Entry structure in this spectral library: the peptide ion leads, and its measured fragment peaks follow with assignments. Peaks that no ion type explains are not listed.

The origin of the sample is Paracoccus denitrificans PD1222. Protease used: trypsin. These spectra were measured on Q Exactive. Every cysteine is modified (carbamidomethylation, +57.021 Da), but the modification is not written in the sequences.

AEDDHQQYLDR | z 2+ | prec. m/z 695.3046
175.12, 999 "y(1)"
822.41, 559 "y(6)"
110.07, 485 "imm. H"
173.09, 338 "a(2)"
540.20, 290 "a(5)"
566.30, 284 "y(4)"
403.23, 255 "y(3)"
568.20, 246 "b(5)"
201.09, 219 "b(2)"
595.26, 209 "y(9)++"
824.31, 178 "b(7)"
480.24, 163 "y(7)++"
290.15, 155 "y(2)"
686.30, 154 "precursor-H2O++"
537.75, 149 "y(8)++"
253.09, 81 "int. DH"
1189.50, 76 "y(9)"
368.12, 72 "int. DDH"
651.28, 69 "y(10)-NH3++"
273.12, 68 "y(2)-NH3"
959.46, 65 "y(7)"
1074.50, 57 "y(8)"
805.37, 57 "y(6)-NH3"
677.32, 56 "y(5)-NH3"
529.23, 55 "y(8)-NH3++"
102.06, 48 "imm. E"
Estimated probability: 0.99

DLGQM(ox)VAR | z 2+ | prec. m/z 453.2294
201.12, 999 "a(2)"
86.10, 706 "imm. L/I"
613.34, 316 "y(6)-CH4SO"
677.34, 265 "y(6)"
104.05, 212 "imm. M"
229.12, 179 "b(2)"
72.08, 157 "imm. V"
175.12, 140 "y(1)"
492.26, 112 "y(4)"
88.04, 94 "a(1)"
246.16, 79 "y(2)"
101.07, 76 "imm. Q"
428.26, 75 "y(4)-CH4SO"
345.22, 71 "y(3)"
186.09, 66 "int. GQ"
84.05, 64 "imm. Q-NH3"
143.12, 51 "int. LG-CO"
171.11, 42 "int. LG"
620.32, 27 "y(5)"
556.32, 27 "y(5)-CH4SO"
268.13, 23 "b(3)-H2O"
660.30, 21 "b(6)"
Estimated probability: 0.99

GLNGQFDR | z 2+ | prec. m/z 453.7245
143.12, 999 "a(2)"
86.10, 786 "imm. L/I"
175.12, 356 "y(1)"
736.34, 321 "y(6)"
87.06, 271 "imm. N"
171.11, 233 "b(2)"
622.29, 205 "y(5)"
88.04, 192 "imm. D"
437.21, 153 "y(3)"
719.31, 143 "y(6)-NH3"
84.05, 104 "imm. Q-NH3"
290.15, 67 "y(2)"
101.07, 54 "imm. Q"
565.27, 53 "y(4)"
112.09, 44 "imm. R-NH3"
120.08, 44 "imm. F"
172.07, 41 "int. NG"
158.09, 36 "y(1)-NH3"
300.13, 30 "int. NGQ"
228.13, 16 "int. LN"
Estimated probability: 0.99

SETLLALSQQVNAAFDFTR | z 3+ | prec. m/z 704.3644
941.45, 999 "y(8)"
685.33, 633 "y(5)"
756.36, 570 "y(6)"
827.40, 455 "y(7)"
300.12, 370 "b(3)-H2O"
318.13, 351 "b(3)"
217.08, 326 "b(2)"
423.23, 315 "y(3)"
216.10, 278 "int. SQ"
1040.52, 249 "y(9)"
344.16, 249 "int. SQQ"
189.09, 229 "a(2)"
413.21, 220 "b(4)-H2O"
431.21, 158 "b(4)"
538.26, 157 "y(4)"
175.12, 145 "y(1)"
185.13, 111 "int. LA"
215.14, 107 "int. TL"
1151.55, 105 "y(10)-NH3"
597.33, 101 "b(6)-H2O"
187.14, 99 "int. TL-CO"
1168.58, 97 "y(10)"
197.13, 90 "int. TL-H2O"
201.12, 88 "int. LS"
183.11, 85 "int. LS-H2O"
443.23, 78 "int. SQQV"
186.09, 71 "int. NA"
Estimated probability: 0.99

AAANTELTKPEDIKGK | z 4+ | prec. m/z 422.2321
129.10, 999 "y(1)-H2O"
143.08, 578 "b(2)"
786.44, 486 "y(7)"
204.13, 250 "y(2)"
564.84, 215 "y(10)++"
147.11, 155 "y(1)"
393.72, 132 "y(7)++"
332.23, 131 "y(3)"
679.88, 131 "y(12)++"
223.16, 124 "y(4)++"
445.31, 106 "y(4)"
457.77, 96 "y(8)++"
455.21, 93 "int. PEDI"
583.31, 86 "int. PEDIK"
508.29, 82 "y(9)++"
385.21, 78 "y(7)-NH3++"
342.13, 76 "int. PED"
620.35, 69 "y(11)-H2O++"
1015.58, 63 "y(9)"
736.90, 60 "y(13)++"
130.09, 60 "y(1)-NH3"
186.12, 55 "a(3)"
728.39, 53 "y(13)-NH3++"
Estimated probability: 0.99

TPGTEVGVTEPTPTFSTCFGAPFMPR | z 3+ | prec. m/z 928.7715
647.34, 999 "y(5)"
775.39, 521 "y(7)"
272.17, 484 "y(2)"
922.46, 389 "y(8)"
971.47, 356 "b(10)"
1169.57, 299 "b(12)"
1082.49, 252 "y(9)"
1270.57, 221 "y(11)"
741.38, 201 "b(8)"
1183.54, 200 "y(10)"
199.11, 195 "b(2)"
718.37, 193 "y(6)"
585.29, 190 "b(6)"
953.46, 170 "b(10)-H2O"
403.21, 142 "y(3)"
1151.56, 119 "b(12)-H2O"
1417.65, 118 "y(12)"
245.13, 108 "int. PF"
385.17, 86 "int. PGTE"
255.15, 85 "y(2)-NH3"
484.24, 84 "int. PGTEV"
723.37, 82 "b(8)-H2O"
808.37, 79 "y(14)++"
842.42, 77 "b(9)"
1349.66, 72 "b(14)-H2O"
486.22, 69 "b(5)"
567.28, 68 "b(6)-H2O"
824.41, 63 "b(9)-H2O"
550.28, 61 "y(4)"
365.13, 61 "int. CFG"
217.13, 54 "int. PF-CO"
231.10, 49 "int. TE"
557.29, 32 "a(6)"
Estimated probability: 0.98